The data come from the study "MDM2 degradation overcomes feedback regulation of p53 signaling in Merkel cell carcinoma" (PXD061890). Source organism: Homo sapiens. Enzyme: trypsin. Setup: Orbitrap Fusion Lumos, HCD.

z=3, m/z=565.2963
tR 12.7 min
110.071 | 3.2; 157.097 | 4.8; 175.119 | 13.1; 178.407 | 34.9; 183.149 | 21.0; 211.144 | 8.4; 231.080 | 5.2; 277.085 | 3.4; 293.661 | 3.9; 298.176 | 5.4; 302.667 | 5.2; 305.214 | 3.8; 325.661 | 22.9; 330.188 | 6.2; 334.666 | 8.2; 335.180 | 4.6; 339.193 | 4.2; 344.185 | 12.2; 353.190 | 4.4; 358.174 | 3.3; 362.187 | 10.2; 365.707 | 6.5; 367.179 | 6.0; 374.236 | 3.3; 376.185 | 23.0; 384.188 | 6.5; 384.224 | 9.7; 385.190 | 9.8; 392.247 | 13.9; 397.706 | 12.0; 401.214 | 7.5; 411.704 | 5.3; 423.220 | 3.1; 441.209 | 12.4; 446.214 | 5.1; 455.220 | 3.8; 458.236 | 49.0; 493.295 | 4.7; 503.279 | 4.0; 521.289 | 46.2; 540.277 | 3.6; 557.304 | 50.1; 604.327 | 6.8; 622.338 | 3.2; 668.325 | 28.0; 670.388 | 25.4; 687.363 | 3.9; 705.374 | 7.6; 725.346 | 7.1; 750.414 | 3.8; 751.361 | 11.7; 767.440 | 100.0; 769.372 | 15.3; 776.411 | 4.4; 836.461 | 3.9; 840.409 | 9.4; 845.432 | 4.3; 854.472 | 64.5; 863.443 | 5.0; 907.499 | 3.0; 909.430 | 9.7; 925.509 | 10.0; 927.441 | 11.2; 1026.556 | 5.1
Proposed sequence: (+304.21)-SEM(+15.99)TASPLVGPER 0.99
Elemental formula: C65[13C]7H121N17[15N]2O25S; Monoisotopic mass: 1692.8677 Da; Bond coverage: 11 of 12; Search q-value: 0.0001; Protein: Serine/threonine-protein kinase MARK1 (MARK1, Q9P0L2); Protein positions: 470-482; Organism: Homo sapiens; Residues the ladder does not order: P11-E12
Peak labels: int(VG) at 157.097; y1 at 175.119; int(PL-CO) at 183.149; int(PL) at 211.144; int(EM(+15.99)) at 277.085; int(SPL) at 298.176; intact tag at 305.214; y3-NH3 at 384.188; y7(2+) at 384.224; b1 at 392.247; y3 at 401.214; y4-NH3 at 441.209; y4 at 458.236; a2 at 493.295; b2-H2O at 503.279; b2 at 521.289; y5-NH3 at 540.277; y5 at 557.304; b3-CH4SO at 604.327; b3 at 668.325; y6 at 670.388; b4-CH4SO at 705.374; y7-NH3 at 750.414; b4-H2O at 751.361; y7 at 767.440; b4 at 769.372; b5-CH4SO at 776.411; y8-H2O at 836.461; b5 at 840.409; y8 at 854.472; b6-CH4SO at 863.443; y9-H2O at 907.499; b6-H2O at 909.430; y9 at 925.509; b6 at 927.441; y10 at 1026.556